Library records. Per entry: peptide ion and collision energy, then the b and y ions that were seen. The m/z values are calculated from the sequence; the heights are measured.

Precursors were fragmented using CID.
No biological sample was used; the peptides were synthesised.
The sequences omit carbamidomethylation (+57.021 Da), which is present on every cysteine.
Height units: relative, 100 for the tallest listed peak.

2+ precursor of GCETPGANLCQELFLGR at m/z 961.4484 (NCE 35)
345.224 4 y3
448.150 6 b4
492.293 12 y4
605.377 6 y5
673.261 4 b7
734.420 4 y6
737.877 100 y13^2+
787.304 2 b8
788.401 21 y14^2+
852.922 3 y15^2+
862.478 5 y7
900.388 3 b9
1022.509 11 y8
1060.419 2 b10
1135.593 7 y9
1188.477 1 b11
1249.636 13 y10
1317.520 2 b12
1320.673 2 y11
1377.694 3 y12
1430.604 5 b13
1474.747 32 y13
1575.795 1 y14
1577.672 4 b14
1690.756 4 b15

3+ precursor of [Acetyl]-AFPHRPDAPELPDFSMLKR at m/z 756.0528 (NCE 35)
303.214 1 y2
391.223 10 y6^2+
416.298 3 y3
432.212 5 b7^2+
448.737 2 y7^2+
467.730 5 b8^2+
495.235 3 b4
497.263 50 y8^2+
516.257 4 b9^2+
547.338 5 y4
553.805 21 y9^2+
580.778 48 b10^2+
634.370 11 y5
637.320 66 b11^2+
651.336 8 b5
666.853 16 y11^2+
685.846 3 b12^2+
702.371 17 y12^2+
743.360 3 b13^2+
781.439 19 y6
808.411 6 y14^2+
816.894 3 b14^2+
860.410 2 b15^2+
863.416 18 b7
886.462 8 y15^2+
896.466 12 y7
925.930 2 b16^2+
934.453 18 b8
954.991 9 y16^2+
982.472 4 b17^2+
993.519 100 y8
1003.517 46 y17^2+
1046.520 5 b18^2+
1077.052 2 y18^2+
1106.603 6 y9
1160.548 14 b10
1235.645 2 y10
1273.632 23 b11
1332.698 2 y11
1403.735 2 y12
1485.712 1 b13

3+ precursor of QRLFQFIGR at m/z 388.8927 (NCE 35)
173.116 4 y3^2+
175.119 9 y1
232.140 44 y2
246.650 16 y4^2+
273.163 7 b4^2+
310.679 11 y5^2+
337.193 80 b5^2+
345.224 64 y3
398.251 4 b3
410.727 22 b6^2+
467.269 22 b7^2+
492.293 100 y4
518.806 4 y8^2+
545.319 22 b4
620.352 7 y5
673.378 13 b5
820.446 4 b6

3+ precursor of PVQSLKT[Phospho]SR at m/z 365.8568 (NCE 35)
175.119 17 y1
197.128 25 b2
262.151 58 y2
286.134 17 y4^2+
325.187 17 b3
327.203 67 b6^2+
342.676 17 y5^2+
386.192 17 y6^2+
412.219 25 b4
417.710 25 b7^2+
443.165 42 y3
450.221 100 y7^2+
461.226 8 b8^2+
499.755 67 y8^2+
525.303 8 b5
571.260 17 y4
653.398 8 b6

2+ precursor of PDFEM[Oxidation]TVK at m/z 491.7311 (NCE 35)
147.113 5 y1
213.087 38 b2
246.181 3 y2
347.229 5 y3
360.155 11 b3
385.691 2 y6^2+
443.205 2 y7^2+
623.307 22 y5
636.233 5 b5
737.281 5 b6
770.375 100 y6
836.349 11 b7
885.402 47 y7

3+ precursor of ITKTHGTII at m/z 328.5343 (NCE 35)
132.102 8 y1
215.139 3 b2
319.685 2 b6^2+
370.208 2 b7^2+
426.751 100 b8^2+
435.756 4 y8^2+
638.362 3 b6

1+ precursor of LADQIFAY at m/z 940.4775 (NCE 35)
300.155 2 b3
400.187 2 y3
428.214 7 b4
513.271 5 y4
541.298 17 b5
688.366 29 b6
756.356 1 y6
759.404 100 b7

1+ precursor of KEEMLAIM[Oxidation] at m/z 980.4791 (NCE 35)
387.187 1 b3
463.258 1 y4
518.228 2 b4
594.299 2 y5
631.312 19 b5
702.349 32 b6
723.342 1 y6
815.433 100 b7
852.384 2 y7

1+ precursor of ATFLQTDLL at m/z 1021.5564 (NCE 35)
320.160 1 b3
433.245 5 b4
561.303 11 b5
589.319 7 y5
662.351 9 b6
702.403 6 y6
777.378 29 b7
849.472 4 y7
890.462 100 b8

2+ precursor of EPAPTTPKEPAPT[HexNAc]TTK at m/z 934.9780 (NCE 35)
298.140 2 b3
349.208 3 y3
597.288 8 b6
636.838 4 y10^2+
687.362 2 y11^2+
737.885 2 y12^2+
750.388 15 y5
786.412 51 y13^2+
811.401 6 b14^2+
822.436 43 b8
861.925 2 b15^2+
870.457 100 y15^2+
918.478 33 y7
951.478 11 b9
1047.521 6 y8
1048.531 3 b10
1119.568 12 b11
1175.615 1 y9
1272.668 44 y10
1373.716 5 y11
1520.748 6 b13
1571.816 4 y13

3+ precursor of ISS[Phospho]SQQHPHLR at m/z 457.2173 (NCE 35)
175.119 2 y1
201.123 18 b2
261.661 7 y4^2+
330.190 5 y5^2+
368.122 3 b3
394.220 4 y6^2+
425.262 69 y3
501.765 30 y8^2+
522.315 17 y4
541.724 2 b9^2+
583.212 1 b5
585.264 100 y9^2+
628.780 86 y10^2+
659.374 2 y5
848.330 1 b7